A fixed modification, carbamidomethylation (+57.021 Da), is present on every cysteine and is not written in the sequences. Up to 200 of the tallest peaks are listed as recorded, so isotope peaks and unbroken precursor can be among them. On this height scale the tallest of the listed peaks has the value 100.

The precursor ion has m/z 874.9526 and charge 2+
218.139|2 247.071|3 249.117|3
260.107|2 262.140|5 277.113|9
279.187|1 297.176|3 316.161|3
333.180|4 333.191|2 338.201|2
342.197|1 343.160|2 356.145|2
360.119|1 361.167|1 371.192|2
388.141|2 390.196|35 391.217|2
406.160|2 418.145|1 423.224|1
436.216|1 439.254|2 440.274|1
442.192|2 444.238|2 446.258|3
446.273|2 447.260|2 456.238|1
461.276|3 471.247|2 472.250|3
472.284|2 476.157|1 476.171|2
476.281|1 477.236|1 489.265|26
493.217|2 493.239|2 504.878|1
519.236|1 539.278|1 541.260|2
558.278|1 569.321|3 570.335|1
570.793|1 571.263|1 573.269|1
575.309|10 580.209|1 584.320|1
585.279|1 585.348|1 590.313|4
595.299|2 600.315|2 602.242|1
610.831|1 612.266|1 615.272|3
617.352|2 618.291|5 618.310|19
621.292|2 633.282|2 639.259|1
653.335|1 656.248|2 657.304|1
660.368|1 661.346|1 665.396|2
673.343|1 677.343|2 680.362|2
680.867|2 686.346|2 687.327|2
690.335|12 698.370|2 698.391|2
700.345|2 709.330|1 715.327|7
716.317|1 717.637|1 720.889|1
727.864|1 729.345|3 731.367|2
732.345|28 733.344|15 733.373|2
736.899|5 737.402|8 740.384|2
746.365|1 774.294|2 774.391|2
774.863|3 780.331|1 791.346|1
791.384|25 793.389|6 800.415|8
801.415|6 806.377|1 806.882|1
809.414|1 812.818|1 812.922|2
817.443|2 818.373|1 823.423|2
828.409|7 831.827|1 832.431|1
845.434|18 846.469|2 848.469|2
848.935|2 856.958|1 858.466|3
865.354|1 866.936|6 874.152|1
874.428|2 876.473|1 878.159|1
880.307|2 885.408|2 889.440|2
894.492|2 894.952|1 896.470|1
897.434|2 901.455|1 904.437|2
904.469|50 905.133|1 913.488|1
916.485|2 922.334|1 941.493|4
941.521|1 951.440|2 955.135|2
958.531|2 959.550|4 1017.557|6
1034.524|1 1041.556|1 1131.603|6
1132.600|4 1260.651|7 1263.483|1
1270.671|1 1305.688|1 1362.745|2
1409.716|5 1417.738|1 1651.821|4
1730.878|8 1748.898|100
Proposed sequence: FELVENILTDEIASR
How sure: 0.99
Calculated monoisotopic mass: 1747.8992 Da | Error: -4.9 ppm | Explained intensity: 61% | Backbone bonds with an ion: 11 of 14 | Order taken from the database: F1-E2, A13-R15
Assigned peaks: 277.113 -> b2; 316.161 -> y3-NH3; 333.191 -> y3; 343.160 -> VEN internal; 390.196 -> b3; 446.273 -> y4; 461.276 -> a4; 489.265 -> b4; 558.278 -> y5-NH3; 575.309 -> y5; 590.313 -> a5; 600.315 -> b5-H2O; 618.310 -> b5; 680.362 -> y12²⁺; 680.867 -> y12²⁺ 13C; 690.335 -> y6; 715.327 -> b6-NH3; 732.345 -> b6; 733.344 -> b6 13C; 736.899 -> y13²⁺; 737.402 -> y13²⁺ 13C; 791.384 -> y7; 817.443 -> a7; 828.409 -> b7-NH3; 845.434 -> b7; 904.469 -> y8; 941.493 -> b8-NH3; 958.531 -> b8; 1017.557 -> y9; 1041.556 -> b9-H2O; 1131.603 -> y10; 1132.600 -> y10 13C; 1260.651 -> y11; 1748.898 -> precursor

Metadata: For digestion, trypsin was used.